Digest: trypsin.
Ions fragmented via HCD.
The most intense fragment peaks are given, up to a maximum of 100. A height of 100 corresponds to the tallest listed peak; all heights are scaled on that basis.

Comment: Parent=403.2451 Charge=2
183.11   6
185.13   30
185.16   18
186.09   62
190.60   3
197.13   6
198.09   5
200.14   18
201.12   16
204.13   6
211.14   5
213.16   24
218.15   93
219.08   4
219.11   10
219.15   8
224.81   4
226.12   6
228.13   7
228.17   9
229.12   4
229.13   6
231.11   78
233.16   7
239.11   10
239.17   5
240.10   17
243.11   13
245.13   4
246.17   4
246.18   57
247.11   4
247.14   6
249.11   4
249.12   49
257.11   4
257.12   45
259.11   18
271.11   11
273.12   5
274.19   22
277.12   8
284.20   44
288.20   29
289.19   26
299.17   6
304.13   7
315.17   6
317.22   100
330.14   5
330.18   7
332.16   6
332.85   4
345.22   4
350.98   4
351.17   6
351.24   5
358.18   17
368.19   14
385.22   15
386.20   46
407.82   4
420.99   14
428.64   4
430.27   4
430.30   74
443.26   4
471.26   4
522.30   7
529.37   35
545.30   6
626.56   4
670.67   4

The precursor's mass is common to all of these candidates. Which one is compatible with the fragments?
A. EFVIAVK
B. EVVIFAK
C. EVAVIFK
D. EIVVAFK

A fits best. How many b and y ions match? 5 for A, 3 for B, 2 for C and 0 for D.

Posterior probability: 95%
What each peak is: 228.17 y2-H2O+, 246.18 y2+, 249.12 a2+, 259.11 b2-H2O+, 277.12 b2+, 284.20 int VIA, 317.22 y3+, 358.18 b3-H2O+, 430.30 y4+, 529.37 y5+